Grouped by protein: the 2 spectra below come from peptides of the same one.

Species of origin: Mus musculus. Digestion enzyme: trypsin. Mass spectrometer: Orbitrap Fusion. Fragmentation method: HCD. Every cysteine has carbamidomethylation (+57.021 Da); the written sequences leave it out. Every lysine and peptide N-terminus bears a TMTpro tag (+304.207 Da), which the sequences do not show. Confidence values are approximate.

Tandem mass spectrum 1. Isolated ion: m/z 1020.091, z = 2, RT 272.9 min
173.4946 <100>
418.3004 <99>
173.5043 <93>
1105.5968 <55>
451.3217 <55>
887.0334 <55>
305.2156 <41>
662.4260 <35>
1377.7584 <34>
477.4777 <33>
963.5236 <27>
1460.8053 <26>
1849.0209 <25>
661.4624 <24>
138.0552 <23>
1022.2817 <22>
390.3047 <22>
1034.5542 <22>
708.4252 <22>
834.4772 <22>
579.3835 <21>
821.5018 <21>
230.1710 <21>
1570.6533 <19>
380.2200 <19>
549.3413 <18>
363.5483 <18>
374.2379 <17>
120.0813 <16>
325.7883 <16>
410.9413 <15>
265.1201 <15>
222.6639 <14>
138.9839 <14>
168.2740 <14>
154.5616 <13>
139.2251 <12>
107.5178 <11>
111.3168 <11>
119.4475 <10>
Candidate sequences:
1. IMLGDEAALLEQK, 99%
Interpreted peaks: 305.2156 -> intact tag, 390.3047 -> a1+, 418.3004 -> b1+, 451.3217 -> y1+, 549.3413 -> b2+, 579.3835 -> y2+, 662.4260 -> b3+, 708.4252 -> y3+, 821.5018 -> y4+, 834.4772 -> b5+, 963.5236 -> b6+, 1034.5542 -> b7+, 1105.5968 -> b8+, 1377.7584 -> y10+, 1460.8053 -> b11+

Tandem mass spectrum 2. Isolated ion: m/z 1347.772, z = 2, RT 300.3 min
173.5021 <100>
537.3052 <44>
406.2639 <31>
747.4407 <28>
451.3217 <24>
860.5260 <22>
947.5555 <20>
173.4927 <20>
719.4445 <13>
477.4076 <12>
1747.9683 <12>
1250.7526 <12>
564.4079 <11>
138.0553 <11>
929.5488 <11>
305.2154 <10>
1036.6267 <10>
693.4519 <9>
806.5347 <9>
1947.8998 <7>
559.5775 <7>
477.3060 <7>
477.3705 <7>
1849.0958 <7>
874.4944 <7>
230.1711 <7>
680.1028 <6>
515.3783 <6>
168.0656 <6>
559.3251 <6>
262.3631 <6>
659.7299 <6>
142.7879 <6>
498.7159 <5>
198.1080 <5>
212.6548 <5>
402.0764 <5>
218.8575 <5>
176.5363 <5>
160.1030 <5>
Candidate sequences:
1. TMPILSPGNTQTLTELELK, 99%
Interpreted peaks: 305.2154 -> intact tag, 406.2639 -> b1+, 451.3217 -> y1+, 537.3052 -> b2+, 564.4079 -> y2+, 693.4519 -> y3+, 719.4445 -> a4+, 747.4407 -> b4+, 806.5347 -> y4+, 860.5260 -> b5+, 874.4944 -> y13++, 929.5488 -> b6-H2O+, 947.5555 -> b6+, 1036.6267 -> y6+, 1250.7526 -> y8+, 1747.9683 -> y13+

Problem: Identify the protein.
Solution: Nuclear pore complex protein Nup85 (Nup85, Q8R480).

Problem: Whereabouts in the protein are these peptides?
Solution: TMPILSPGNTQTLTELELK (239-257), IMLGDEAALLEQK (286-298).

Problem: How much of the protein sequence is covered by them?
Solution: 5% coverage, from 32 of 656 residues.